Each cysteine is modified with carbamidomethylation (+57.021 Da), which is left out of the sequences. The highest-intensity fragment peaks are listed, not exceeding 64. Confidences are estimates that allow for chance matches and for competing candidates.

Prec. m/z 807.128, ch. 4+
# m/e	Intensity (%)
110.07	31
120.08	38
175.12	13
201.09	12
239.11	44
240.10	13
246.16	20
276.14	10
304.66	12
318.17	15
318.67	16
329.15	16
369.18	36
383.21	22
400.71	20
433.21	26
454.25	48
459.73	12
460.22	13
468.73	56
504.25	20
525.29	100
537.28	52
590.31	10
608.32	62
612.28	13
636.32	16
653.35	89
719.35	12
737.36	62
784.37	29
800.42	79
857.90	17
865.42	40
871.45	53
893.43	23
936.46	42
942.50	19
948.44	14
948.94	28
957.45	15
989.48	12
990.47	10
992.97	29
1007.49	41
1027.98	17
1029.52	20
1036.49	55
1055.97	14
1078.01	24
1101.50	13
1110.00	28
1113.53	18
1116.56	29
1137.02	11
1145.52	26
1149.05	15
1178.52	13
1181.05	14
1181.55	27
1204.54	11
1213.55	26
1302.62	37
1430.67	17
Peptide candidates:
#1 HTIGQAEQAAM[Oxidation]SAQAFHQGESSAAFQAAHAR: 99%
Molecular formula: C135H205N45O46S; Calculated monoisotopic mass: 3224.4806 Da; Explained intensity: 96%; From protein: ESAT-6-like protein EsxG (esxG, O53692); Position in protein: 27-57; Organism: Mycobacterium tuberculosis; Measured neutral mass: 3224.483 Da; Order not fixed by the main ion series: H1-T2, I3-Q5, G19-E20
Ions assigned:
110.07	immonium H
120.08	immonium F
175.12	y1
201.09	int. AE
239.11	b2
246.16	y2
276.14	int. FQ
304.66	b6++
318.67	y6-NH3++
329.15	int. QAE
369.18	b7++
383.21	y3
400.71	y7++
433.21	b8++
454.25	y4
459.73	b9-H2O++
460.22	b9-H2O++ isotope
468.73	b9++
504.25	b10++
525.29	y5
537.28	b5
590.31	b6-H2O
608.32	b6
612.28	b12-H2O++
636.32	y6-NH3
653.35	y6
719.35	b7-H2O
737.36	b7
784.37	y15++
800.42	y7
857.90	y16++
865.42	b8
871.45	y8
893.43	y17++
936.46	b9
942.50	y9
948.94	y18-NH3++
957.45	y18++
989.48	b10-H2O
990.47	b10-NH3
992.97	y19++
1007.49	b10
1027.98	y20-NH3++
1029.52	y10
1036.49	y20++
1078.01	y21-CH4SO++
1101.50	y21-NH3++
1110.00	y21++
1113.53	y22-CH4SO++
1116.56	y11
1137.02	y22-NH3++
1145.52	y22++
1149.05	y23-CH4SO++
1181.05	y23++
1181.55	y23++ isotope
1204.54	b24-H2O++
1213.55	b24++
1302.62	y13
1430.67	y14

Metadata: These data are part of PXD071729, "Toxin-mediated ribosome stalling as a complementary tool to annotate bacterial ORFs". Sample species: Mycobacterium tuberculosis H37Rv. Digestion protease: trypsin. Note that the instrument was Orbitrap Eclipse.